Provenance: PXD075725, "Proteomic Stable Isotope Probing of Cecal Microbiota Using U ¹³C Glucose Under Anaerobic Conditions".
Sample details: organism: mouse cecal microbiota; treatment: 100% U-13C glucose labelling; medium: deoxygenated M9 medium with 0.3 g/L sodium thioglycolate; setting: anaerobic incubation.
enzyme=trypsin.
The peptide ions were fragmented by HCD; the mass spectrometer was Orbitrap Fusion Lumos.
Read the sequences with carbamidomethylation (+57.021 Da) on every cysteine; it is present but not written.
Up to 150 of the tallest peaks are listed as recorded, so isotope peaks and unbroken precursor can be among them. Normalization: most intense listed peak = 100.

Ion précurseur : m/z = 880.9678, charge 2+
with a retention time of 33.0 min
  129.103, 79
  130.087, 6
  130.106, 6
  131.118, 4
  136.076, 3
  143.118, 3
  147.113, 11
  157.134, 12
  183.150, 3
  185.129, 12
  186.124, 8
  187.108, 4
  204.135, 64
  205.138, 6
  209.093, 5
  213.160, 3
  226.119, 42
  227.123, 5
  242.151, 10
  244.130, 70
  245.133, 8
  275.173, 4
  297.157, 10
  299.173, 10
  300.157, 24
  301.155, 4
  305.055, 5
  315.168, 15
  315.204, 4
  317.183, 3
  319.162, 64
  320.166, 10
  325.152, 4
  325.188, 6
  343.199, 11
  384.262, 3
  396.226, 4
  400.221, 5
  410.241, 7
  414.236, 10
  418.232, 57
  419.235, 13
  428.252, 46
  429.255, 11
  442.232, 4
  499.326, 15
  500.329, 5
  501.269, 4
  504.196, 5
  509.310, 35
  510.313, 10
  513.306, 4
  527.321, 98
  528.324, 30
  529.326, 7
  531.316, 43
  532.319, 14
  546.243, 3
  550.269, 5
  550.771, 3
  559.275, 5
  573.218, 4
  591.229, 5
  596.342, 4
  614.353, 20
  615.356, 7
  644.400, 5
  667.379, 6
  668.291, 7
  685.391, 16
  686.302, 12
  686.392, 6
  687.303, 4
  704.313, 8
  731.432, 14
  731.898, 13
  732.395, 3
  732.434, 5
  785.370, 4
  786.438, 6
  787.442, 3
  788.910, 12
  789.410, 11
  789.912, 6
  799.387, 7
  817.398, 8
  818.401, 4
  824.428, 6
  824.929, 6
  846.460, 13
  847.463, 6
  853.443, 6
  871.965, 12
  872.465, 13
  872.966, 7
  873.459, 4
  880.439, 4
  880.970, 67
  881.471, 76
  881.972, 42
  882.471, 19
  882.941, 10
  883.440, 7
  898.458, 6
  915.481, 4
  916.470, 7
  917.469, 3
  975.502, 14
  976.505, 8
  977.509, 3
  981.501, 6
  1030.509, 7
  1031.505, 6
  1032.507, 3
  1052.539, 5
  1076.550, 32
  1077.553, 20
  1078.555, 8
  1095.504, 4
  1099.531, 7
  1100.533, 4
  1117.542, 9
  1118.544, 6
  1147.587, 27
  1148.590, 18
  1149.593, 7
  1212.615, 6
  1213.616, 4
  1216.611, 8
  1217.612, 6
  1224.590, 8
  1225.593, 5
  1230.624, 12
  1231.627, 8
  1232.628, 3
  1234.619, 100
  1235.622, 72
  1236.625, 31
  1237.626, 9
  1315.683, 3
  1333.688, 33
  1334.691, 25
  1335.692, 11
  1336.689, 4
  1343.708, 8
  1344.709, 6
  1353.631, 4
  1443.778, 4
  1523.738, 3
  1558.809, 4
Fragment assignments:
147.113,y1+ +K
204.135,y2+ +G
319.162,y3+ +D
418.232,y4+ +V
531.316,y5+ +I
644.400,y6+ +I
731.432,y7+ +S
846.460,y8+ +D
975.502,y9+ +E
1076.550,y10+ +T
1147.587,y11+ +A
1234.619,y12+ +S
1333.688,y13+ +V
788.910,y15++ +DK
824.428,y16++ +A
185.129,b2+ +LA
300.157,b3+ +D
428.252,b4+ +K
527.321,b5+ +V
614.353,b6+ +S
685.391,b7+ +A
786.438,b8+ +T
915.481,b9+ +E
1030.509,b10+ +D
1117.542,b11+ +S
559.275,b11++
1230.624,b12+ +I
1343.708,b13+ +I
129.103,y1-H2O+
130.087,y1-NH3+
186.124,y2-H2O+
187.108,y2-NH3+
301.155,y3-H2O+
400.221,y4-H2O+
513.306,y5-H2O+
1216.611,y12-H2O+
1315.683,y13-H2O+
1443.778,y14-H2O+
1558.809,y15-H2O+
410.241,b4-H2O+
509.310,b5-H2O+
596.342,b6-H2O+
667.379,b7-H2O+
898.458,b9-NH3+
1099.531,b11-H2O+
550.269,b11-H2O++
1212.615,b12-H2O+
157.134,a2+
499.326,a5+
871.965,p-H2O++
880.970,p++
213.160,int IV
244.130,int DK
315.168,int ADK
315.204,int KVS
343.199,int DKV
414.236,int ADKV
130.106,y1-H2O+ isotope
205.138,y2+ isotope
245.133,int DK isotope
320.166,y3+ isotope
419.235,y4+ isotope
429.255,b4+ isotope
500.329,a5+ isotope
510.313,b5-H2O+ isotope
528.324,b5+ isotope
529.326,b5+ 2nd isotope
532.319,y5+ isotope
550.771,b11-H2O++ isotope
615.356,b6+ isotope
686.392,b7+ isotope
732.434,y7+ isotope
787.442,b8+ isotope
789.410,y15++ isotope
789.912,y15++ 2nd isotope
824.929,y16++ isotope
847.463,y8+ isotope
872.465,p-H2O++ isotope
872.966,p-H2O++ 2nd isotope
881.471,p++ isotope
881.972,p++ 2nd isotope
882.471,p++ 3rd isotope
976.505,y9+ isotope
977.509,y9+ 2nd isotope
1031.505,b10+ isotope
1032.507,b10+ 2nd isotope
1077.553,y10+ isotope
1078.555,y10+ 2nd isotope
1100.533,b11-H2O+ isotope
1118.544,b11+ isotope
1148.590,y11+ isotope
1149.593,y11+ 2nd isotope
1213.616,b12-H2O+ isotope
1217.612,y12-H2O+ isotope
1231.627,b12+ isotope
1232.628,b12+ 2nd isotope
1235.622,y12+ isotope
1236.625,y12+ 2nd isotope
1237.626,y12+ 3rd isotope
1334.691,y13+ isotope
1335.692,y13+ 2nd isotope
1336.689,y13+ 3rd isotope
1344.709,b13+ isotope
Peptide: LADKVSATEDSIIVDGK, probability 99%
Modified residues: none; Chemical formula: C75H129N19O29; Precursor mass error: +0.4 ppm; Neutral mass: 1759.921 Da; Order taken from the database: none